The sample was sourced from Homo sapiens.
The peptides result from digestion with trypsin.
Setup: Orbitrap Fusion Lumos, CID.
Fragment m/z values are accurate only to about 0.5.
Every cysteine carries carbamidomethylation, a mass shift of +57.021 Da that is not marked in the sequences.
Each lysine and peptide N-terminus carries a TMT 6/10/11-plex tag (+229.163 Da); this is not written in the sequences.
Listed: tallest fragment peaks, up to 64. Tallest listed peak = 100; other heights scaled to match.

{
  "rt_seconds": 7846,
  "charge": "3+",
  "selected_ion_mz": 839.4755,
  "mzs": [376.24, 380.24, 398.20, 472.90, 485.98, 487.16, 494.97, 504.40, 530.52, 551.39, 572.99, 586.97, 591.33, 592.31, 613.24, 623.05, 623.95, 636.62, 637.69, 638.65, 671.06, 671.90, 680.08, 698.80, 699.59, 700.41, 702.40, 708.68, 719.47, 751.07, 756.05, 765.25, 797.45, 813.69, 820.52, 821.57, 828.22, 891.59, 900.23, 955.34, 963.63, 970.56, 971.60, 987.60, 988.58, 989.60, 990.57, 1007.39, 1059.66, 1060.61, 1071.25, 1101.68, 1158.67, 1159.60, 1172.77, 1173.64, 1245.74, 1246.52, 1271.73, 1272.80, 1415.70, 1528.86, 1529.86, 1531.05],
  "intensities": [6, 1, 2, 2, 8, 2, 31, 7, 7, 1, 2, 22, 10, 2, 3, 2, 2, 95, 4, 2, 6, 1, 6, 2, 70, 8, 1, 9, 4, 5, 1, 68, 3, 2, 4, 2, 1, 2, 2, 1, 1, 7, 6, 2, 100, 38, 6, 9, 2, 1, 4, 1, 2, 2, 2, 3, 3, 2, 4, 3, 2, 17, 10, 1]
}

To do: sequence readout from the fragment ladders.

Neutral mass 2515.405 Da (precursor m/z 839.4755, 3+).

y series | from C-terminus | start H2O + H+ (19.018):
y1 376.24: +357.22 = K(+229.16)
y2 504.40: +128.16 = Q
y3 591.33: +86.93 = S
y4 719.47: +128.14 = Q
y5 820.52: +101.05 = T
y6 891.59: +71.07 = A
y7 988.58: +96.99 = P
y8 1101.68: +113.10 = L/I
y9 1158.67: +56.99 = G
y10 1245.74: +87.07 = S
Last y ion to MH+: 1270.67 = an unread stretch

b ladder, read from the N-terminal end, beginning with a proton (1.007):
b 797.45: +796.44 = an unread stretch
b 1059.66: +262.21 = a gap consistent with D + F, or D + M(+15.99), or M + M, or V + Y
b 1172.77: +113.11 = L/I
b 1271.73: +98.96 = V
b 1528.86: +257.13 = a gap consistent with A + W, or C(+57.02) + P, or E + Q, or R + T

Reading, N- to C-terminus: (796.44 Da)(262.21 Da)LVSGLPATQSQK (unresolved stretches are given as masses). Leu and Ile weigh the same, so both are written L.

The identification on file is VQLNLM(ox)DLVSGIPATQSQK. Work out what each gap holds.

Gap 796.44 -> (tmt)-VQLNL (796.501)
Gap 262.21 -> M(ox)D (262.062)
Calculated mass 2515.409 Da; observed 2515.405 Da.

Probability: 99%
What each peak is: y(1) 376.24, y(2) 504.40, y(3) 591.33, y(4) 719.47, y(5) 820.52, y(6) 891.59, y(7) 988.58, y(7) 2+ 494.97, y(8) 1101.68, y(9) 1158.67, y(10) 1245.74, b(5) 797.45, b(7) 1059.66, b(8) 1172.77, b(8) 2+ 586.97, b(9) 1271.73, b(9) 2+ 636.62, b(10) 2+ 680.08, b(11) 2+ 708.68, b(12) 1528.86, b(12) 2+ 765.25, b(17) 2+ 1007.39, b(18) 2+ 1071.25, y(7)-H2O 970.56, b(10)-H2O 2+ 671.06, b(11)-H2O 2+ 699.59, y(3) iso1 592.31, y(5) iso1 821.57, y(7) iso1 989.60, b(7) iso1 1060.61, y(9) iso1 1159.60, b(9) iso1 1272.80, b(12) iso1 1529.86